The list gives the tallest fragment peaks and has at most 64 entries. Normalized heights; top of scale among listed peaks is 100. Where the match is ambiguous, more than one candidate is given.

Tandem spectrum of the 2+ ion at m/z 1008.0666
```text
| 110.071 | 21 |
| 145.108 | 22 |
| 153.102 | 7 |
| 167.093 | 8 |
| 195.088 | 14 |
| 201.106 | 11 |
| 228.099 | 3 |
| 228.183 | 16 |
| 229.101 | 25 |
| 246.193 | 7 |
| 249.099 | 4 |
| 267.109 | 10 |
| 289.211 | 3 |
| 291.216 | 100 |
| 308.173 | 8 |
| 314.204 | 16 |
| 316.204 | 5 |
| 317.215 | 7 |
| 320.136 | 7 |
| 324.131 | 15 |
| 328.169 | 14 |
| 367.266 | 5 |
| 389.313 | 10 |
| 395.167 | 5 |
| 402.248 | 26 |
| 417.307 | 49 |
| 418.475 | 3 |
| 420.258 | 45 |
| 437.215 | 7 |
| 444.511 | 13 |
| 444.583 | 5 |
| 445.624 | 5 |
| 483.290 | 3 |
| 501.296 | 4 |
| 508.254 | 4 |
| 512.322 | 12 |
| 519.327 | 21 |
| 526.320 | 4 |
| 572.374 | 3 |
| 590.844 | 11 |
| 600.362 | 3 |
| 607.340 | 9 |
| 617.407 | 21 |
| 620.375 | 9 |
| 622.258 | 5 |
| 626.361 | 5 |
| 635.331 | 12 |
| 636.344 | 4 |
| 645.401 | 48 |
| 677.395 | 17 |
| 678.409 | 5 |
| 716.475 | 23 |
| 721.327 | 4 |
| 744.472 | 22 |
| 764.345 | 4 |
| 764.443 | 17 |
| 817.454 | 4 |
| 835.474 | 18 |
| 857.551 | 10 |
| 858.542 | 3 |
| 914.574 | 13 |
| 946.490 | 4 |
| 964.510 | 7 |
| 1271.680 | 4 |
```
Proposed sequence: (+144.10)-K(+144.10)PMVLGHEASGTVEK(+144.10) [99%]
PTMs: an iTRAQ 4-plex tag on the N-terminus, an iTRAQ 4-plex tag on K1 and an iTRAQ 4-plex tag on K15
Precursor error: -3.0 ppm
Share of listed intensity explained: 79%
Bond coverage: 13 of 14
From protein: Sorbitol dehydrogenase (SORD, Q00796)
Protein positions: 64-78
Taxon: Homo sapiens
Fragment assignments: 110.071: immonium H; 145.108: intact tag; 167.093: int(GH-CO); 195.088: int(GH); 201.106: int(PM-CO); 229.101: int(PM); 249.099: int(HE-H2O); 267.109: int(HE); 291.216: y_1; 308.173: int(LGH); 324.131: int(GHE); 328.169: int(PMV); 389.313: a_1; 395.167: int(GHEA); 402.248: y_2-H2O; 417.307: b_1; 420.258: y_2; 437.215: int(LGHE); 519.327: y_3; 526.320: b_7++; 590.844: b_8++; 617.407: a_3; 620.375: y_4; 626.361: b_9++; 635.331: int(PMVLGH); 636.344: y_11++; 645.401: b_3; 677.395: y_5; 678.409: y_5 M+1; 716.475: a_4; 744.472: b_4; 817.454: y_7-H2O; 835.474: y_7; 857.551: b_5; 858.542: b_5 M+1; 914.574: b_6; 946.490: y_8-H2O; 964.510: y_8; 1271.680: y_11

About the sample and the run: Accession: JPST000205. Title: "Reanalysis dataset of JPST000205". Sampled organism(s): Homo sapiens. Recorded for this sample: strain: HCT116; material: cells; health: colorectal cancer; itraq mix: metastatic clone (116, 117) vs non-metastatic parent clone (114, 115). Protease used: trypsin. The spectra were recorded on LTQ Orbitrap Velos.